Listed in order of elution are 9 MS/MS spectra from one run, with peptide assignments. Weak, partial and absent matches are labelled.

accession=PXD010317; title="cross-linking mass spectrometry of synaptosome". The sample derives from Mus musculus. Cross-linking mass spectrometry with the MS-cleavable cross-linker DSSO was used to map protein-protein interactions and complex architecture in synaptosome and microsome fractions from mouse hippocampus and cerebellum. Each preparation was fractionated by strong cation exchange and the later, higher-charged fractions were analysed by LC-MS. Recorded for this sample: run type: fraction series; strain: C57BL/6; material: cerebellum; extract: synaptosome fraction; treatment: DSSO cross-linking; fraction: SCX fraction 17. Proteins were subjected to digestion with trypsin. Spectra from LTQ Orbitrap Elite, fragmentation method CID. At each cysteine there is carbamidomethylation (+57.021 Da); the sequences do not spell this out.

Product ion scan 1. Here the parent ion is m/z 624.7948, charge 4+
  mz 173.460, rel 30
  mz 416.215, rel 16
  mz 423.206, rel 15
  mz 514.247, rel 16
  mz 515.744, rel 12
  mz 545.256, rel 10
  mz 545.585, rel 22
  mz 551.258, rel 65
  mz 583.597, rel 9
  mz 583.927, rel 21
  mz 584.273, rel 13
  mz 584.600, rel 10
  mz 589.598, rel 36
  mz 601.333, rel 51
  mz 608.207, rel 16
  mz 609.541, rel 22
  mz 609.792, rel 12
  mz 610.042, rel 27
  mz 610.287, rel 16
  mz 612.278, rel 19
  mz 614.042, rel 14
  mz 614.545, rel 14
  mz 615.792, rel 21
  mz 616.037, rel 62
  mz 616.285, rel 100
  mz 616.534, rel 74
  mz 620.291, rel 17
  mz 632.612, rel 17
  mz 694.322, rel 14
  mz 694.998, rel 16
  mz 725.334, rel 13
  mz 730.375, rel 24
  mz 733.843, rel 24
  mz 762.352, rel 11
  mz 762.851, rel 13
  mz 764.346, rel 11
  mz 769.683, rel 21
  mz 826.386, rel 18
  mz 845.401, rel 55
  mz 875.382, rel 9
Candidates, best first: unidentified
Observed mass: 2495.150 Da

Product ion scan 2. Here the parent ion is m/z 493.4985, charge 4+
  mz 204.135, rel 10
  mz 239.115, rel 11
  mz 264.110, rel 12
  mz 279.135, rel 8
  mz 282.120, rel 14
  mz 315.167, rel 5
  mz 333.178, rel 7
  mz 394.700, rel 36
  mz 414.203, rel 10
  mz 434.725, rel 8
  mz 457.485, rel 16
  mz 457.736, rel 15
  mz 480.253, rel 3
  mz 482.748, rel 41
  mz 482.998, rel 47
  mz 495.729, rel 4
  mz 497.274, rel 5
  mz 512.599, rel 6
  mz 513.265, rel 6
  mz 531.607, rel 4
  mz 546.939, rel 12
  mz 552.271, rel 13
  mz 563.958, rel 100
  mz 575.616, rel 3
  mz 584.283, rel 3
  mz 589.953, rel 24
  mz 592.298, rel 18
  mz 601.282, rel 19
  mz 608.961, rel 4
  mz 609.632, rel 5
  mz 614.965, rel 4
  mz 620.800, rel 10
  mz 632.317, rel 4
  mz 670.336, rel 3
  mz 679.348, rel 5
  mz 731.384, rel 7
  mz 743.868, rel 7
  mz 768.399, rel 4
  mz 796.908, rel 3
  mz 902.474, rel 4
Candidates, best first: {"[+43.0058]-THPGPVVHLSDSPRDEGK": 0.80}
Observed mass: 1969.965 Da
Matched peaks:
y2	204.135
y3	333.178
y7^2	394.700
y9^2	495.729
y10^2	552.271
y11^2	620.800
y11^3	414.203
y12^2	670.336
y13^3	480.253
y14^2	768.399
y14^3	512.599
y15^2	796.908
y15^3	531.607
y16^3	563.958
y17^4	457.485
b2	282.120
b6	632.317
b7	731.384
b8^2	434.725
b11^2	592.298
b15^3	546.939
b16^3	589.953
b17^3	608.961
y3-H2O	315.167
b2-H2O	264.110
y17^4 isotope	457.736

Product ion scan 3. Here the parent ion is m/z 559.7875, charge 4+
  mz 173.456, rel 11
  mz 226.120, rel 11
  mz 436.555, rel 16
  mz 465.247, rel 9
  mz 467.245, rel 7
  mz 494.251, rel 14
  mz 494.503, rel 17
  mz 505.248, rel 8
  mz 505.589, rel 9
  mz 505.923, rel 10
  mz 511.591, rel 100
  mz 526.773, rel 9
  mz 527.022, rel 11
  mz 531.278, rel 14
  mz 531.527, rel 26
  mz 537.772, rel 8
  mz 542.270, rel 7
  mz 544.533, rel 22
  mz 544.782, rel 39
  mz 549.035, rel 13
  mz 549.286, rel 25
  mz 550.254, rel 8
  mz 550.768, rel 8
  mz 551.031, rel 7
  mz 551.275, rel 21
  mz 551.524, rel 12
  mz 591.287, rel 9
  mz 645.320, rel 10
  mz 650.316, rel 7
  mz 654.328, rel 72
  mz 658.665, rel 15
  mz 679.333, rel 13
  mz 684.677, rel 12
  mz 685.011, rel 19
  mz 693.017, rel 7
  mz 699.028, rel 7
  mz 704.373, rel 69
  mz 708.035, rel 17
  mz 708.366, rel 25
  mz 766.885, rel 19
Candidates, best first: no confident match
Observed mass: 2235.121 Da

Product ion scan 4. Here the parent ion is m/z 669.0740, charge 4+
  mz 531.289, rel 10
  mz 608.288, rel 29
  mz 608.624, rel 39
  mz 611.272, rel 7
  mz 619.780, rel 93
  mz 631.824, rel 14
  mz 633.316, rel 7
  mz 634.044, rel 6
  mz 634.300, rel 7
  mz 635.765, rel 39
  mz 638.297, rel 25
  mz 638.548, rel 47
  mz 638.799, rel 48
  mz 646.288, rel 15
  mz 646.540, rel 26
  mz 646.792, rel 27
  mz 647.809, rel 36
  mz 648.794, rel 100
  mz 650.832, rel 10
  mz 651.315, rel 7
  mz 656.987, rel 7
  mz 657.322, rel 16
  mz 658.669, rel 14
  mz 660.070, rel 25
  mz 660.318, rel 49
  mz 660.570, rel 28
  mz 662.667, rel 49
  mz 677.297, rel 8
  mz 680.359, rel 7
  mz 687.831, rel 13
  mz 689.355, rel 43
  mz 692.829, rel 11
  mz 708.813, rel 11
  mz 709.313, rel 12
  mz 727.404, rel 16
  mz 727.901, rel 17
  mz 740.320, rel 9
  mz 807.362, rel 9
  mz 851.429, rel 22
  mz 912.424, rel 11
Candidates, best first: no reliable match
Observed mass: 2672.267 Da

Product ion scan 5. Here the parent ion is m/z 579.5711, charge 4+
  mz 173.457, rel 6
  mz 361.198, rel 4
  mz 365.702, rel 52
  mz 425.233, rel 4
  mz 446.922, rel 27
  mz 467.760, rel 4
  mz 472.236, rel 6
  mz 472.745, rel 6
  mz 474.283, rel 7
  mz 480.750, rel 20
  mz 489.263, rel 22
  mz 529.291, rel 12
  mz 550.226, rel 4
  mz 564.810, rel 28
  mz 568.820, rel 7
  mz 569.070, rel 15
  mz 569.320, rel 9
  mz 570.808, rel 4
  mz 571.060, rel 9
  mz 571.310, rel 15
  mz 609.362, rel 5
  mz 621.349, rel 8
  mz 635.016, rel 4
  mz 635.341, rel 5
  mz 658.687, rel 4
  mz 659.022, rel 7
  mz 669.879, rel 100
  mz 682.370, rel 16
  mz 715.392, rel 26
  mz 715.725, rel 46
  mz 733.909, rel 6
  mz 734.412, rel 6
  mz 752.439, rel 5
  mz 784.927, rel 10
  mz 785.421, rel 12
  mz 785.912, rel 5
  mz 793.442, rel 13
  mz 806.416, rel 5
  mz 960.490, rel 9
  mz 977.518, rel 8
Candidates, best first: {"[+43.0058]-KVAAGHELQPLAIVDQRPSSR": 0.35, "K[+43.0058]VAAGHELQPLAIVDQRPSSR": 0.10}
The site of the modification is ambiguous.
Observed mass: 2314.255 Da
Matched peaks for the first candidate:
y6^2	365.702
y8^2	472.745
y9^2	529.291
y10^2	564.810
y11^2	621.349
y12^2	669.879
y12^3	446.922
y13^2	733.909
y17^3	635.016
y18^3	658.687
y19^3	682.370
y20^3	715.392
b8^2	425.233
b9	977.518
b9^2	489.263
b15^2	793.442
b9-NH3	960.490
b9-NH3^2	480.750
b15-NH3^2	784.927
internal PLAIVD	609.362
y18^3 isotope	659.022
y20^3 isotope	715.725
y13^2 isotope	734.412

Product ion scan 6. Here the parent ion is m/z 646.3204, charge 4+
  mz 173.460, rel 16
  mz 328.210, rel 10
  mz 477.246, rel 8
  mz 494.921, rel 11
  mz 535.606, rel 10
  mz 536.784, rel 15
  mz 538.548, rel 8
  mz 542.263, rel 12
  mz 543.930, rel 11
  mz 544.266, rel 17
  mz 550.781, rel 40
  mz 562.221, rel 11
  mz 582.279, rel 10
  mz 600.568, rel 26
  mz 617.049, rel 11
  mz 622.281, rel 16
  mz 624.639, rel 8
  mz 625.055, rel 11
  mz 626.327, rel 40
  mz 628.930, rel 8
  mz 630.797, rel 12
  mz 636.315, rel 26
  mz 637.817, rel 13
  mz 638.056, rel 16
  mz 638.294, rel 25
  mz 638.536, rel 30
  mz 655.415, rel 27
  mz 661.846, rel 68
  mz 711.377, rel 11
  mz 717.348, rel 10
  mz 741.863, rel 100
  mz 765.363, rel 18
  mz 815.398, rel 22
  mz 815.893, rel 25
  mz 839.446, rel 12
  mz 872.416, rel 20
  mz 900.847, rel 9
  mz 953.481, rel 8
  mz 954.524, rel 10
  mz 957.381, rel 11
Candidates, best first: {"LAHEFLQNFCAGN[+0.9840]QQNQALLHK": 0.35, "LAHEFLQNFCAGNQQN[+0.9840]QALLHK": 0.35, "LAHEFLQNFCAGNQQ[+0.9840]NQALLHK": 0.05, "LAHEFLQNFCAGNQ[+0.9840]QNQALLHK": 0.05}
The site of the modification is ambiguous.
Observed mass: 2581.252 Da
Matched peaks for the first candidate:
y11^2	626.327
y12^2	661.846
y13^2	741.863
y14^2	815.398
y14^3	543.930
y15^2	872.416
y16^3	624.639
b6	711.377
b7	839.446
b8	953.481
b8^2	477.246
b9^2	550.781
b10^2	630.797
b9-NH3^2	542.263
b10-NH3^2	622.281
y14^3 isotope	544.266
y14^2 isotope	815.893

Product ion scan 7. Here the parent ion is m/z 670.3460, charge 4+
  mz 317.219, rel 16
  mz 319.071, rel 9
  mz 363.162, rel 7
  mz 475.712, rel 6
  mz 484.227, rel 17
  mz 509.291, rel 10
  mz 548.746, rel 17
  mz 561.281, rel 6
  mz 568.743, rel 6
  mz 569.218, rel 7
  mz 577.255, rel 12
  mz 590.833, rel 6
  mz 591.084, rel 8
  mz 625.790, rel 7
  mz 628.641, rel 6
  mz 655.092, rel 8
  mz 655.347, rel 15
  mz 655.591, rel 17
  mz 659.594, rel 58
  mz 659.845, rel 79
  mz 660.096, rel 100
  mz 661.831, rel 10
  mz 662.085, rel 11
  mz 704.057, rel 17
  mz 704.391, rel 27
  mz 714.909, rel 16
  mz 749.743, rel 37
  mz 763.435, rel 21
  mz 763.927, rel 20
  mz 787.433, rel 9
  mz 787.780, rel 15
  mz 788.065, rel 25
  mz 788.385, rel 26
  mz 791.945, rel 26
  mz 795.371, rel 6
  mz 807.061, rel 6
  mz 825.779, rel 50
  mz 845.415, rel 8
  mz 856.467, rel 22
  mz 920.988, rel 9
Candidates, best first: {"[+43.0058]-CDLHRLEEGPPVTTVLTREDGLK": 0.80}
Observed mass: 2677.355 Da
Matched peaks:
y3	317.219
y13^2	714.909
y14^2	763.435
y14^3	509.291
y15^2	791.945
y16^2	856.467
y17^2	920.988
y19^3	704.057
y20^3	749.743
y21^3	787.433
y21^4	590.833
y22^3	825.779
b2	319.071
b4	569.218
b5^2	363.162
b7^2	484.227
b8^2	548.746
b9^2	577.255
b10^2	625.790
b21^3	807.061
b7-NH3^2	475.712
b9-NH3^2	568.743
y21^4 isotope	591.084
y19^3 isotope	704.391

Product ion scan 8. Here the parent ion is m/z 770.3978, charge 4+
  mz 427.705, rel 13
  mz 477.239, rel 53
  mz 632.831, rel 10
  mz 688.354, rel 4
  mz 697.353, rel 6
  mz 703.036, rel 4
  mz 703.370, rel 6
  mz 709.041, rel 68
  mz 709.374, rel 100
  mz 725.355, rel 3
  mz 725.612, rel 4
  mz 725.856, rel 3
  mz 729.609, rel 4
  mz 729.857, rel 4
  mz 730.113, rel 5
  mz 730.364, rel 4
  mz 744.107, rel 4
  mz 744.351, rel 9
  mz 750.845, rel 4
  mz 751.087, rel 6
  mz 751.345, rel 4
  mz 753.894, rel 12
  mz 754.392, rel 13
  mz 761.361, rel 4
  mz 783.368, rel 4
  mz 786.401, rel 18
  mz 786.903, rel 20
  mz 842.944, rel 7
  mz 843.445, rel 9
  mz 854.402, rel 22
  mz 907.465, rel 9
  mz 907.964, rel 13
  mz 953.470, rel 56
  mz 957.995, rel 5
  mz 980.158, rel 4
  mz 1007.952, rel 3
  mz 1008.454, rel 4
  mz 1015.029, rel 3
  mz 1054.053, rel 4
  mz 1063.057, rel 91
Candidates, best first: {"RDGEPIDAVPLTELPAASSGPVQDSRPFR at M+1": 0.90}
Elemental formula: C133H213N39O45
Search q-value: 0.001
Organism: Mus musculus
Observed mass: 3077.562 Da (M+1 peak)
Matched peaks:
y15^2	786.401
y16^2	842.944
y17^2	907.465
y18^2	957.995
y20^2	1063.057
y20^3	709.041
b7	783.368
b8	854.402
b8^2	427.705
b9	953.470
b9^2	477.239
b12^2	632.831
b13^2	697.353
b14^2	753.894
y20-H2O^2	1054.053
b13-H2O^2	688.354
b18-H2O^2	907.964
y20^3 isotope	709.374
b14^2 isotope	754.392
y15^2 isotope	786.903
y16^2 isotope	843.445

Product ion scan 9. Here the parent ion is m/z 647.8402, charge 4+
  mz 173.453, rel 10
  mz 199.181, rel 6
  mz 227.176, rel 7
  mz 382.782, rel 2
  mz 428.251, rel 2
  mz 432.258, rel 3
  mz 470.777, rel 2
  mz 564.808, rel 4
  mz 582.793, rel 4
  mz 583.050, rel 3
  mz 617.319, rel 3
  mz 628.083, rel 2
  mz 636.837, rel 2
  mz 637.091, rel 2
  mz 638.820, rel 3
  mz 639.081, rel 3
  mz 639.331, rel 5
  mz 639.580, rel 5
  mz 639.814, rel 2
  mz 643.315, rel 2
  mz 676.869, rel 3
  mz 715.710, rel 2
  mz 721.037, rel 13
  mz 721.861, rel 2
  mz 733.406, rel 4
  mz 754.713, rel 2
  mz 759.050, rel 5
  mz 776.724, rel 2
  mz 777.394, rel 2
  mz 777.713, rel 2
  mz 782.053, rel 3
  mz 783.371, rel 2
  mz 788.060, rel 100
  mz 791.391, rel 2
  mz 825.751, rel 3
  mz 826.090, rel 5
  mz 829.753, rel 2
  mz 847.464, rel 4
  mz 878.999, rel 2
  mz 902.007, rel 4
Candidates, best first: {"LISNPTN[+0.9840]FNHIAHMGPGDGIQILK": 0.25, "LISNPTNFN[+0.9840]HIAHMGPGDGIQILK": 0.25}
The site of the modification is ambiguous.
Observed mass: 2587.332 Da
Matched peaks for the first candidate:
y9^2	470.777
y11^2	564.808
y20^3	721.037
y21^3	759.050
y22^3	788.060
y23^3	825.751
b2	227.176
b4	428.251
b13-H2O^2	721.861
a2	199.181
y23^3 isotope	826.090